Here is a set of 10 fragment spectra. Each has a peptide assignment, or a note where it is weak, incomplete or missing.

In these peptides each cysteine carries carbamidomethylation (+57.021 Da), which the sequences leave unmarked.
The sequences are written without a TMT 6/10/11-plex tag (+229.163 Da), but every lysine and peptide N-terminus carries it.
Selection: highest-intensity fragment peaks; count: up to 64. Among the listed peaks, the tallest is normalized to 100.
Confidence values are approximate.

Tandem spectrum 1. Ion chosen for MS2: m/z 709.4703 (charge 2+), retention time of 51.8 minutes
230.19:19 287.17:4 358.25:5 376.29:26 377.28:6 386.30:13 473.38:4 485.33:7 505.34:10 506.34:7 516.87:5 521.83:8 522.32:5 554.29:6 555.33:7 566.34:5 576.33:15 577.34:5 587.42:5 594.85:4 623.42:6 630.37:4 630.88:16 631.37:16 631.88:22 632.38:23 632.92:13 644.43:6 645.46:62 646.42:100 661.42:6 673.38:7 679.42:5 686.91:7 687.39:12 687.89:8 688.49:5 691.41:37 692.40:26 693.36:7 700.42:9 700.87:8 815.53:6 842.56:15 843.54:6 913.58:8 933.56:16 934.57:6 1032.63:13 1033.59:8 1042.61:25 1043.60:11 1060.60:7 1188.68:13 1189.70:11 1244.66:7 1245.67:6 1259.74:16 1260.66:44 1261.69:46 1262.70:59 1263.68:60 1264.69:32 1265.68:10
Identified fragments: 376.29 y1; 505.34 y2; 576.33 y3; 933.56 y4; 1032.63 y5; 516.87 y5++; 566.34 y6++; 287.17 b1; 386.30 b2; 485.33 b3; 842.56 b4; 913.58 b5; 1042.61 b6; 521.83 b6++; 700.42 precursor-H2O++; 377.28 y1 isotope; 577.34 y3 isotope; 843.54 b4 isotope; 934.57 y4 isotope; 1033.59 y5 isotope; 1043.60 b6 isotope
Candidate: GVVKAEK (90%)
Chemical formula: C56[13C]12H119N12[15N]3O16; Calculated monoisotopic mass: 1416.9273 Da; Mass error: -0.9 ppm; Matched intensity: 22%; Precursor neutral mass: 1416.926 Da

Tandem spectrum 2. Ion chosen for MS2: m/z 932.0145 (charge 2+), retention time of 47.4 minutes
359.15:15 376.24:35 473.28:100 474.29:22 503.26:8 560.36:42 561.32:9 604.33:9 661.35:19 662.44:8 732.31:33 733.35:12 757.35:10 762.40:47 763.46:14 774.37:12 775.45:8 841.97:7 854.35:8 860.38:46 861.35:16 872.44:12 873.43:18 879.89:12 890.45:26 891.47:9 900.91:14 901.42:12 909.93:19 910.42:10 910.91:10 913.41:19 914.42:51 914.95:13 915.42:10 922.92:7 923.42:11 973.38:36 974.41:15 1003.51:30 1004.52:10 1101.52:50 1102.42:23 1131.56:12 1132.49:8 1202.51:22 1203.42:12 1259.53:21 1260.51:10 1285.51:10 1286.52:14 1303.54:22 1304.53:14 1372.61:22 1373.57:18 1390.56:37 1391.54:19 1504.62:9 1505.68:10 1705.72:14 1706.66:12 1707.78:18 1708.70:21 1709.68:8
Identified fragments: 376.24 y1; 473.28 y2; 560.36 y3; 661.35 y4; 762.40 y5; 890.45 y6; 1003.51 y7; 1131.56 y8; 1259.53 y9; 1504.62 y12; 359.15 b1; 503.26 b3; 604.33 b4; 732.31 b5; 860.38 b6; 973.38 b7; 1101.52 b8; 1202.51 b9; 1303.54 b10; 1390.56 b11; 872.44 y6-H2O; 873.43 y6-NH3; 1285.51 b10-H2O; 1286.52 b10-NH3; 1372.61 b11-H2O; 922.92 precursor-H2O++; 474.29 y2 isotope; 561.32 y3 isotope; 662.44 y4 isotope; 733.35 b5 isotope; 763.46 y5 isotope; 861.35 b6 isotope; 891.47 y6 isotope; 974.41 b7 isotope; 1004.52 y7 isotope; 1102.42 b8 isotope; 1132.49 y8 isotope; 1203.42 b9 isotope; 1260.51 y9 isotope; 1304.53 b10 isotope; 1391.54 b11 isotope; 1505.68 y12 isotope
Candidate: EGSTQQLQTTSPK (99%)
Chemical formula: C73[13C]8H137N19[15N]2O28; Calculated monoisotopic mass: 1862.0151 Da; Mass error: -0.4 ppm; Matched intensity: 74%; Precursor neutral mass: 1862.014 Da

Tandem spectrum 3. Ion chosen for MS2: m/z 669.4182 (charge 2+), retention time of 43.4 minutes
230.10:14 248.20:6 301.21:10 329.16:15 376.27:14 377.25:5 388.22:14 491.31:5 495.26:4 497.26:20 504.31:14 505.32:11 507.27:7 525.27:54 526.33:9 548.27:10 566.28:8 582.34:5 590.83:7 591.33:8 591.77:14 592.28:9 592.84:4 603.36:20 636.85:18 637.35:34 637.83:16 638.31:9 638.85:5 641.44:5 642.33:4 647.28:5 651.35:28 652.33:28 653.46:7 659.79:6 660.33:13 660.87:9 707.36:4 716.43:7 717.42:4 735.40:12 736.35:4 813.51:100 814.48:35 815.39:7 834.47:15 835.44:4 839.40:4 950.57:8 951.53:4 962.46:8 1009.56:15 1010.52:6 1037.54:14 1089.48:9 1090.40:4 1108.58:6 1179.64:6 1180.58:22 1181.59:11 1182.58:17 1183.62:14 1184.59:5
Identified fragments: 376.27 y1; 504.31 y2; 603.36 y3; 716.43 y4; 813.51 y5; 950.57 y6; 1037.54 y7; 301.21 b1; 388.22 b2; 525.27 b3; 735.40 b5; 834.47 b6; 962.46 b7; 507.27 b3-H2O; 497.26 a3; 707.36 a5; 660.33 precursor-H2O++; 526.33 b3 isotope; 736.35 b5 isotope; 814.48 y5 isotope; 835.44 b6 isotope; 951.53 y6 isotope
Candidate: ASHPIVQK (99%)
Chemical formula: C55[13C]8H106N14[15N]2O15; Calculated monoisotopic mass: 1336.8233 Da; Mass error: -1.1 ppm; Matched intensity: 48%; Precursor neutral mass: 1336.822 Da

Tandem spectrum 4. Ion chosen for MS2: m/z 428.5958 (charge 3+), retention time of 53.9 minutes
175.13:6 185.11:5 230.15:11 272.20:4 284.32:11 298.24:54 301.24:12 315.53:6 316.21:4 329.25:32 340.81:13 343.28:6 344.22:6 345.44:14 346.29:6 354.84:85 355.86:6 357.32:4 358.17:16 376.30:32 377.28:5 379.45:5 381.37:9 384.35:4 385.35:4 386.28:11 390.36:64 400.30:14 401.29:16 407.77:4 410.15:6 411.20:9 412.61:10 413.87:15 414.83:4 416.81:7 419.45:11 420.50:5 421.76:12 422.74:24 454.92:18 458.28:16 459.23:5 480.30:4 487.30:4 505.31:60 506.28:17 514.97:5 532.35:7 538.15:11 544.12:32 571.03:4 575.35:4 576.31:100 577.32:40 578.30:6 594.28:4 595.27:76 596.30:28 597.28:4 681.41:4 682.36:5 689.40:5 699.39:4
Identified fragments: 376.30 y1; 505.31 y2; 576.31 y3; 689.40 y4; 345.44 y4++; 413.87 y5++; 343.28 b1; 458.28 b2; 595.27 b3; 298.24 b3++; 354.84 b4++; 390.36 b5++; 454.92 b6++; 358.17 y1-H2O; 487.30 y2-H2O; 381.37 b5-H2O++; 422.74 precursor-H2O+++; 377.28 y1 isotope; 459.23 b2 isotope; 506.28 y2 isotope; 577.32 y3 isotope; 596.30 b3 isotope
Candidate: LDHLAEK (65%) / VEHLAEK (25%)
More than one sequence is compatible with the scan.
Precursor neutral mass: 1282.766 Da

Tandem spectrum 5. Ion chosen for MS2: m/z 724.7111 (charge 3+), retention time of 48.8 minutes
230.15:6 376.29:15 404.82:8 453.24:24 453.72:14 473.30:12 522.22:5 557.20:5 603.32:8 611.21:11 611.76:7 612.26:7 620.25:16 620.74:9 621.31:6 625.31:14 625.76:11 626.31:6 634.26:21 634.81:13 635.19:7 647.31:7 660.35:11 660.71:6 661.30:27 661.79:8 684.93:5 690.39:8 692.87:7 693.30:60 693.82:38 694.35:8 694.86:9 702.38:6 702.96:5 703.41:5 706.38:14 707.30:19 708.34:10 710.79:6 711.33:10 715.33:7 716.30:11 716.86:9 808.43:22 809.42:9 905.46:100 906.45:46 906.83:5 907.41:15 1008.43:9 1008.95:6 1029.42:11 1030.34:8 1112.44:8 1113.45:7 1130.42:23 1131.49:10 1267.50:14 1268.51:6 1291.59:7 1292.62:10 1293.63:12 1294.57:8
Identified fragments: 711.33 y6; 808.43 y7; 404.82 y7++; 905.46 y8; 453.24 y8++; 522.22 y9++; 603.32 b3; 660.35 b4; 1029.42 b8; 1130.42 b9; 1267.50 b10; 634.26 b10++; 693.30 y6-H2O; 1112.44 b9-H2O; 625.31 b10-H2O++; 809.42 y7 isotope; 906.45 y8 isotope; 1030.34 b8 isotope; 1131.49 b9 isotope; 1268.51 b10 isotope
Candidate: QNMGPSGQTHPPPQTLPR (90%)
Chemical formula: C90[13C]4H151N28[15N]O28S; Calculated monoisotopic mass: 2171.1109 Da; Mass error: +0.3 ppm; Matched intensity: 49%; Precursor neutral mass: 2171.111 Da

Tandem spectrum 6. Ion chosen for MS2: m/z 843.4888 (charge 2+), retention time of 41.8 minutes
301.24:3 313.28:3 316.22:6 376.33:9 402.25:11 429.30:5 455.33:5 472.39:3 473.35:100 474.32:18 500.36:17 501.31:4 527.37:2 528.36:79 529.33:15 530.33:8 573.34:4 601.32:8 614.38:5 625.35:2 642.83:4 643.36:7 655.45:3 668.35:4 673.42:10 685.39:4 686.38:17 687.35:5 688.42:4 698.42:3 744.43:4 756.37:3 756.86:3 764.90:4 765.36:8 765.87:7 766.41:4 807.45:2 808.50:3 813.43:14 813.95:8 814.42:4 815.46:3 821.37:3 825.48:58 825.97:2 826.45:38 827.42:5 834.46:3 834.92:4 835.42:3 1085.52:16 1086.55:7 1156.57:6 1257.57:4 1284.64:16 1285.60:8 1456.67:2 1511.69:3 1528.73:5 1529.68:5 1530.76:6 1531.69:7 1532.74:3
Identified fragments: 402.25 y3; 1085.52 y7; 1156.57 y8; 301.24 b1; 429.30 b2; 530.33 b3; 601.32 b4; 698.42 b5; 1284.64 b8; 1511.69 b10; 500.36 y4-NH3; 573.34 a4; 834.46 precursor-H2O++; 501.31 y4-NH3 isotope; 1086.55 y7 isotope; 1285.60 b8 isotope
Candidate: AQTAPNKDVQR (90%)
Chemical formula: C66[13C]8H126N20[15N]2O22; Calculated monoisotopic mass: 1684.9626 Da; Mass error: +0.3 ppm; Matched intensity: 19%; Precursor neutral mass: 1684.963 Da

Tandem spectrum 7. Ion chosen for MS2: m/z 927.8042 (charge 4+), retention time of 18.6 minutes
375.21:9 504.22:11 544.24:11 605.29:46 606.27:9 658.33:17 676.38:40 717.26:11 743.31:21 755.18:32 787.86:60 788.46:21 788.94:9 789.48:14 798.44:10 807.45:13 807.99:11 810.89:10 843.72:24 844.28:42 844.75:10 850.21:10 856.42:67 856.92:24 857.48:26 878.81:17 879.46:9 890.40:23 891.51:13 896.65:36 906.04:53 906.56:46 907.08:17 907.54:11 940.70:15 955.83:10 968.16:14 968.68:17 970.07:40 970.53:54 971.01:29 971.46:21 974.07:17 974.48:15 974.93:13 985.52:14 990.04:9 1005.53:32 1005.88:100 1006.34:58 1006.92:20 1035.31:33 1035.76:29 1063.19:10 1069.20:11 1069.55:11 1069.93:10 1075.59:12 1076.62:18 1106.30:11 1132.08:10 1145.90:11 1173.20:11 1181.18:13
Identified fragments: 375.21 y3; 504.22 y4; 605.29 y5; 676.38 y6; 890.40 y8; 856.42 b12++; 906.04 b13++; 970.53 b14++; 1181.18 b18++; 658.33 y6-H2O; 985.52 y9-H2O; 606.27 y5 isotope; 891.51 y8 isotope
Candidate: KGGISNILEELVVQPLLVSVSALTLATETVR (90%)
Chemical formula: C161[13C]8H293N39[15N]2O50; Calculated monoisotopic mass: 3707.1854 Da; Mass error: +0.6 ppm; Matched intensity: 25%; Precursor neutral mass: 3707.188 Da

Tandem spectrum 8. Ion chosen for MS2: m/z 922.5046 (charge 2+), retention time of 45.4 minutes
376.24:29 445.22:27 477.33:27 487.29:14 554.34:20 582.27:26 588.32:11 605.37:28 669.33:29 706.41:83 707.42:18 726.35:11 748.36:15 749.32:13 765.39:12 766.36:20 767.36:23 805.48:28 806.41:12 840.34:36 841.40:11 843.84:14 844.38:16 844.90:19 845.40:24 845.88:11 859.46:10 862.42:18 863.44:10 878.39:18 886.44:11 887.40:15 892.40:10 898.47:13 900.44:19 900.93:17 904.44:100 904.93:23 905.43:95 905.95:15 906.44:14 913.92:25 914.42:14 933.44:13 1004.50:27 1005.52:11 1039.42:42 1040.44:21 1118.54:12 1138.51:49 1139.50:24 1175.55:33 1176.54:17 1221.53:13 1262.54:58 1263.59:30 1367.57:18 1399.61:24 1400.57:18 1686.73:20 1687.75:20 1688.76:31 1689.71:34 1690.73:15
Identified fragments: 376.24 y1; 477.33 y2; 605.37 y3; 706.41 y4; 805.48 y5; 933.44 y6; 1004.50 y7; 1118.54 y8; 1175.55 y9; 1262.54 y10; 1399.61 y11; 445.22 b2; 582.27 b3; 669.33 b4; 726.35 b5; 840.34 b6; 1039.42 b8; 1138.51 b9; 1367.57 b11; 1221.53 b10-H2O; 554.34 a3; 588.32 y3-NH3 or y9++; 707.42 y4 isotope; 806.41 y5 isotope; 841.40 b6 isotope; 1005.52 y7 isotope; 1040.44 b8 isotope; 1139.50 b9 isotope; 1176.54 y9 isotope; 1263.59 y10 isotope; 1400.57 y11 isotope
Candidate: SQHSGNAQVTQTK (99%)
Chemical formula: C71[13C]8H132N22[15N]2O26; Calculated monoisotopic mass: 1842.9954 Da; Mass error: -0.4 ppm; Matched intensity: 53%; Precursor neutral mass: 1842.995 Da

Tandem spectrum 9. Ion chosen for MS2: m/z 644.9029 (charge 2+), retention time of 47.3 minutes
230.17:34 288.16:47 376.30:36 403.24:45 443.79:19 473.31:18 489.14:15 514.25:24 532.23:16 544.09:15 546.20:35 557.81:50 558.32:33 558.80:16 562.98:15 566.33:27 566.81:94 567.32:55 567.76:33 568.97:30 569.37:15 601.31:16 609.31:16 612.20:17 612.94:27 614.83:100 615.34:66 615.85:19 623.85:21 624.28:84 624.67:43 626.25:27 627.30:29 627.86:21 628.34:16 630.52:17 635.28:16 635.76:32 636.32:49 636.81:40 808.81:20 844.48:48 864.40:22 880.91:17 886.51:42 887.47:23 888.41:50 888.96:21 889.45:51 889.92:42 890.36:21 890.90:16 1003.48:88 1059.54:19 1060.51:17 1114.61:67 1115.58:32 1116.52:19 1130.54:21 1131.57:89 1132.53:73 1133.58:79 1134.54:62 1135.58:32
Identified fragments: 403.24 y3; 532.23 y4; 889.45 y5; 886.51 b4; 443.79 b4++; 1114.61 b6; 557.81 b6++; 514.25 y4-H2O; 635.76 precursor-H2O++; 887.47 b4 isotope; 1115.58 b6 isotope
Candidate: GLKEVER (90%)
Chemical formula: C51[13C]8H103N13[15N]2O16; Calculated monoisotopic mass: 1287.7916 Da; Mass error: -0.3 ppm; Matched intensity: 17%; Precursor neutral mass: 1287.791 Da

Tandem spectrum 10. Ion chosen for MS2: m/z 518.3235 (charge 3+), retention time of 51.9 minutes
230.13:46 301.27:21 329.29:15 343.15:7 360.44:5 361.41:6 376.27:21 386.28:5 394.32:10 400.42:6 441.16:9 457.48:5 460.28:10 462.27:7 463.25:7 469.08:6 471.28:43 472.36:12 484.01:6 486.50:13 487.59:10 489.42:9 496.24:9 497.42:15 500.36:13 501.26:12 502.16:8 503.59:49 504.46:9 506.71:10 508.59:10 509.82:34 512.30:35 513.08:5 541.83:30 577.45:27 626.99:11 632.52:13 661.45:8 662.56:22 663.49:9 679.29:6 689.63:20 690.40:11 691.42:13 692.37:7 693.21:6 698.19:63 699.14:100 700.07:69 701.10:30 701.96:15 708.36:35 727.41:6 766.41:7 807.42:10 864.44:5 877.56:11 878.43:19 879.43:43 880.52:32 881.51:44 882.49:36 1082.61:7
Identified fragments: 394.32 y5++; 329.29 y7+++; 1082.61 y8; 541.83 y8++; 577.45 y9++; 626.99 y10++; 301.27 b1; 400.42 b2; 471.28 b3; 766.41 b6; 512.30 precursor-H2O+++; 472.36 b3 isotope
Candidate: AVAPPTPASKR (90%)
Chemical formula: C64[13C]8H123N17[15N]2O18; Calculated monoisotopic mass: 1551.9503 Da; Mass error: -1.0 ppm; Matched intensity: 19%; Precursor neutral mass: 1551.949 Da

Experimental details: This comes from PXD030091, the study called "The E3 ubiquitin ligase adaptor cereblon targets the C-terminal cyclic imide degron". The study covers Homo sapiens and Bos taurus. The study maps C-terminal cyclic imide post-translational modifications in proteins and tests whether the E3 ligase adaptor cereblon recognises them as degrons. Proteomes of tissues (red blood cells, bovine lens) and human cell lines were profiled by TMT-labelled quantitative proteomics to see how cereblon regulates these modifications globally. Recorded for this sample: strain: HEK293T; material: cells. The protease here was trypsin. The mass spectrometer used was Orbitrap Fusion Lumos, with CID as the fragmentation method. Fragments were measured at unit resolution, so match them within 0.5 m/z.